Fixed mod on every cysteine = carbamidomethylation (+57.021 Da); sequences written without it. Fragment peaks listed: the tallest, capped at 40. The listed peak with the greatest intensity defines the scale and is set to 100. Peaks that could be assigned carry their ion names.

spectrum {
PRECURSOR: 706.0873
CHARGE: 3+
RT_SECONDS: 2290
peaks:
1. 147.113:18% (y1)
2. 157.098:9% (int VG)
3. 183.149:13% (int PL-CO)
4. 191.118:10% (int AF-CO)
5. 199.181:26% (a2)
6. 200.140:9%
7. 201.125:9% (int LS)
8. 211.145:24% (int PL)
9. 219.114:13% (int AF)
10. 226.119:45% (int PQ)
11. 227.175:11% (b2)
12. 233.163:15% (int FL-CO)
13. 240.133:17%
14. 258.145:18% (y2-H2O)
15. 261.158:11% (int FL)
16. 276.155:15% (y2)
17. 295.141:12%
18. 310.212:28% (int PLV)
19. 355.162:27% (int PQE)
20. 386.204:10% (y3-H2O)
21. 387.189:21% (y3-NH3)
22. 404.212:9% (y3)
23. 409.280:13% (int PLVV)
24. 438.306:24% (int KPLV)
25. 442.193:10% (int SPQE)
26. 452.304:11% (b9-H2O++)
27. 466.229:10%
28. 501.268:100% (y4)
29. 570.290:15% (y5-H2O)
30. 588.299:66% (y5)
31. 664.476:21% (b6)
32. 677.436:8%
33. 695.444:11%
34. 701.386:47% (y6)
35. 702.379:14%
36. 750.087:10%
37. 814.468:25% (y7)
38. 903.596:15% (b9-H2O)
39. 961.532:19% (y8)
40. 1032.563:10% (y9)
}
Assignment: LIKPLVVGTYAFLLSPQEK
Confidence: almost certain, 99%
Alternative assignments: none found
Modifications: none
Formula: C102H166N22O26
Theoretical neutral mass: 2115.2344 Da
Precursor mass error: +2.7 ppm
Explained intensity: 89%
Cleavages seen: 11 of 18
Species: Plasmodium falciparum
Residues the ladder does not order: K3-V6, V7-Y10

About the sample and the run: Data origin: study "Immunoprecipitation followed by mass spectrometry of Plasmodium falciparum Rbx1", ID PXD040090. The sample was sourced from Plasmodium falciparum 3D7. Conditions of this sample: genotype: episomal PfRbx1-myc expression; treatment: Myc-Trap immunoprecipitation; extract: anti-Myc immunoprecipitate eluate. The digesting enzyme was trypsin. The spectra come from Q Exactive HF, and fragmentation was by HCD.